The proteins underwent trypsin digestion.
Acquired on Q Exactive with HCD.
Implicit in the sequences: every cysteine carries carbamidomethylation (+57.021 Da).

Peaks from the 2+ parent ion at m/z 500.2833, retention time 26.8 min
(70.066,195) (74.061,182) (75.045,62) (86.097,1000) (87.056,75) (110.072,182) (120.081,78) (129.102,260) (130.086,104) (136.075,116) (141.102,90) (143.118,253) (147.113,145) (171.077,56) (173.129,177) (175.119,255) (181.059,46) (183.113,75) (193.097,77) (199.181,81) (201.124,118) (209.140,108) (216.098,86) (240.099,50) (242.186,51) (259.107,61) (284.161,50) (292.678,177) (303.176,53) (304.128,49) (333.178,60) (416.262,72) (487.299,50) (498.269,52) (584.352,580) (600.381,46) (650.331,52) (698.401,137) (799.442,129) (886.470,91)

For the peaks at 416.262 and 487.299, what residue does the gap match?
Gap of 71.037 observed, consistent with residue mass 71.037 for alanine (A).

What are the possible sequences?
LSTNPALQR (prob. 99%)

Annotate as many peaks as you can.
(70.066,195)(immonium P) (74.061,182)(immonium T) (75.045,62)(?) (86.097,1000)(immonium L/I) (87.056,75)(immonium N) (110.072,182)(?) (120.081,78)(?) (129.102,260)(?) (130.086,104)(?) (136.075,116)(?) (141.102,90)(?) (143.118,253)(?) (147.113,145)(?) (171.077,56)(?) (173.129,177)(a2+) (175.119,255)(y1+) (181.059,46)(?) (183.113,75)(b2-H2O+) (193.097,77)(?) (199.181,81)(?) (201.124,118)(b2+) (209.140,108)(?) (216.098,86)(int TN) (240.099,50)(?) (242.186,51)(?) (259.107,61)(?) (284.161,50)(b3-H2O+) (292.678,177)(y5++) (303.176,53)(y2+) (304.128,49)(?) (333.178,60)(?) (416.262,72)(y3+) (487.299,50)(y4+) (498.269,52)(?) (584.352,580)(y5+) (600.381,46)(?) (650.331,52)(?) (698.401,137)(y6+) (799.442,129)(y7+) (886.470,91)(y8+)

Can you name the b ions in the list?
b2.

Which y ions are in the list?
y1, y2, y3, y4, y5, y6, y7 and y8.

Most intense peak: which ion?
The peak at m/z 86.097 belongs to immonium L/I, i.e. the immonium ion of leucine or isoleucine.